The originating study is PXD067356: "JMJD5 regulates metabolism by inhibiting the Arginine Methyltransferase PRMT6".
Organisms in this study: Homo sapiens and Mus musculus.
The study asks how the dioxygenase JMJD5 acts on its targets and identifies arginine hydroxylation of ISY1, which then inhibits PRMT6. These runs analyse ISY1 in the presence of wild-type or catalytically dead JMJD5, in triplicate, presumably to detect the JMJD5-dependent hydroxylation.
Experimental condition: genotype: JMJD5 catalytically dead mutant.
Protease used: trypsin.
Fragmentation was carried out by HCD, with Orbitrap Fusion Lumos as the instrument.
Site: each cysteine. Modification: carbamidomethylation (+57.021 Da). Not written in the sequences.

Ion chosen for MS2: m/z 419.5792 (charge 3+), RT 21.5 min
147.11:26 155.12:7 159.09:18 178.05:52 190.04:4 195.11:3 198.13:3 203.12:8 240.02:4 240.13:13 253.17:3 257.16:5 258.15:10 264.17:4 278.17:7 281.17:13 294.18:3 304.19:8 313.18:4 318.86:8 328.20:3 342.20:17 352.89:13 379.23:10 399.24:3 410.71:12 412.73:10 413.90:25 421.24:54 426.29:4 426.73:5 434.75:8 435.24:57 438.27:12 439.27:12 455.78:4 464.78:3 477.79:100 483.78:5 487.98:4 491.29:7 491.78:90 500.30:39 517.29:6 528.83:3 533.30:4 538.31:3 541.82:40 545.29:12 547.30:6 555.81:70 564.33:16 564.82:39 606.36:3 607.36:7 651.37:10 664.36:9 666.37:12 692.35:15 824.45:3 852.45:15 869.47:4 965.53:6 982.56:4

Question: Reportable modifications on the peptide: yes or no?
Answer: Nope.

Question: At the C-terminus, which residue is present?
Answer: Lysine, K.

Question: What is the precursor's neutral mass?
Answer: Neutral mass: 1255.716 Da; formula: (m/z − 1.00728) × 3.

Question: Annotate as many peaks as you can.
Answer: 147.11: y1 +K, 426.29: b3 +LRR, 278.17: b4(2+) +E, 342.20: b5(2+) +Q, 869.47: b6 +W, 435.24: b6(2+), 982.56: b7 +L, 491.78: b7(2+), 555.81: b8(2+) +Q, 257.16: y2-H2O, 258.15: y2-NH3, 253.17: b2-NH3, 538.31: b4-NH3, 666.37: b5-NH3, 852.45: b6-NH3, 426.73: b6-NH3(2+), 965.53: b7-NH3, 547.30: b8-NH3(2+), 413.90: p-NH3(3+), 159.09: imm W

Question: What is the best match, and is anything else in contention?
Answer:
1) LRREQWLQK [firm, 99%]

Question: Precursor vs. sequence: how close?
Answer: We calculate m/z 419.5789, so the error is +0.7 ppm.

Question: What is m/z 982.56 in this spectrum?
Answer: The peak at m/z 982.56 comes from b7, that is, the first 7 residues (LRREQWL), charge 1+.

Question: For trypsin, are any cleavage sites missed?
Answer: 2: after R2 and R3.